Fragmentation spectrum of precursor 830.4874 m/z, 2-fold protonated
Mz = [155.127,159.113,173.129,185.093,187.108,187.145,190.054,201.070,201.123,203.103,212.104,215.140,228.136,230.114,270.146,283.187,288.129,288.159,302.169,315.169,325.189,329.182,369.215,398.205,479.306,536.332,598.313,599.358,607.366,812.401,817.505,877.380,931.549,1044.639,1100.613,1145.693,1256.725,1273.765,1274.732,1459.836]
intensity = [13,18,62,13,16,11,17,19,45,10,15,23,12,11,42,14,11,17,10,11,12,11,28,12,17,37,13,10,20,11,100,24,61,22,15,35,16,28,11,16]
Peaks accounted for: y1 +K(+8.01) = 155.13 | y3 +GA = 283.19 | y5 +PV = 479.31 | y6 +G = 536.33 | y7 +A = 607.37 | y9 +PL = 817.51 | y10 +N = 931.55 | y11 +L = 1044.64 | y12 +T = 1145.69 | y15 +SVQ = 1459.84 | b2 +TV = 201.12 | b3 +S = 288.16 | y13-17 = 1256.73 | b3-18 = 270.15 | b4-18 = 369.22 | b6-18 = 598.31 | a2 = 173.13 | internal VS-28 = 159.11 | internal VS = 187.11 | internal TL-28 = 187.15 | internal NP = 212.10 | internal TL = 215.14 | internal VQ = 228.14 | internal QT = 230.11 | internal SVQ = 315.17 | internal LNP = 325.19 | internal VQT = 329.18
Call: TVSVQTLNPLAGPVGAK(+8.01)
Reliability: 90%
Chemical formula: C67[13C]6H126N18[15N]2O23
Calculated monoisotopic mass: 1658.9447 Da
Matched intensity: 78%
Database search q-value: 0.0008
Protein match: Transcription initiation factor TFIID subunit 4B (TAF4B, Q92750)
Order not shown by the fragments: T1-V2, V4-Q5, P9-L10, P13-V14, G15-A16

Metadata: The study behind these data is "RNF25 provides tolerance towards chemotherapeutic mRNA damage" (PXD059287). Sample species: Homo sapiens. Conditions of this sample: strain: HAP1; material: cells; dose: 5 µM; time: 4 hours; extract: diGly (ubiquitin remnant) peptide enrichment. Protease: trypsin. Setup: Q Exactive Plus, HCD.